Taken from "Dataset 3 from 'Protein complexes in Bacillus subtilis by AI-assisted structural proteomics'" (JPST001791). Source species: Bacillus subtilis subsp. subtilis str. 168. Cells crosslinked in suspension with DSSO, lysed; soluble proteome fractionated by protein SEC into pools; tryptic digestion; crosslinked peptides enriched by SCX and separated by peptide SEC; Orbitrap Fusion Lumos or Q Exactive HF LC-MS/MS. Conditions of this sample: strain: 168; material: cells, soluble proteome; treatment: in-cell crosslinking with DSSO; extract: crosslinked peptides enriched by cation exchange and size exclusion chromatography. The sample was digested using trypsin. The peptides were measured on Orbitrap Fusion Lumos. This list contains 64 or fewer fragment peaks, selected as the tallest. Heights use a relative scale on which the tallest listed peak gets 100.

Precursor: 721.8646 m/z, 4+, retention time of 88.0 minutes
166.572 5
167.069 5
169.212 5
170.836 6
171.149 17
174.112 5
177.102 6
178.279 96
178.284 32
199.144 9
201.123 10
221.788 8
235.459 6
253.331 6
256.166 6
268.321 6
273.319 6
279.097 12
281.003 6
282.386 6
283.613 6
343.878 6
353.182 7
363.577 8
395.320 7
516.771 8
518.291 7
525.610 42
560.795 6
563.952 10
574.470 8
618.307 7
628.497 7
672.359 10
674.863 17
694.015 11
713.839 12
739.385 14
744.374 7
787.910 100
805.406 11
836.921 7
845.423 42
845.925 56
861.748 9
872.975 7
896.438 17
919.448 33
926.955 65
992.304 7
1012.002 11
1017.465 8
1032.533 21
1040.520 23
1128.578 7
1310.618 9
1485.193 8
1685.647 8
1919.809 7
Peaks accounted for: 674.863 = y11(2+), 739.385 = y12(2+) +E, 787.910 = y13(2+) +P, 525.610 = y13(3+), 845.423 = y14(2+) +D, 563.952 = y14(3+), 926.955 = y15(2+) +Y, 618.307 = y15(3+), 1012.002 = y17(2+) +GL, 1040.520 = y18(2+) +G, 694.015 = y18(3+), 199.144 = b2 +VV, 256.166 = b3 +G, 805.406 = b8, 919.448 = b10 +GG, 1032.533 = b11 +L, 1310.618 = b13 +YD, 171.149 = a2, 201.123 = internal-IS, 279.097 = internal-YD, 845.925 = y14(2+) isotope
Sequence: VVGISDAYGGLYDPEGLDIDYLLDRR
Confidence: 90%
Also possible: none
PTMs: none | Elemental formula: C129H198N32O43 | Calculated mass: 2883.4291 Da | Precursor error: +0.1 ppm | Cleavages seen: 10 of 25 | Protein: Cryptic catabolic NAD-specific glutamate dehydrogenase GudB (gudB, P50735) | Protein's organism: Bacillus subtilis | Neutral mass: 2883.429 Da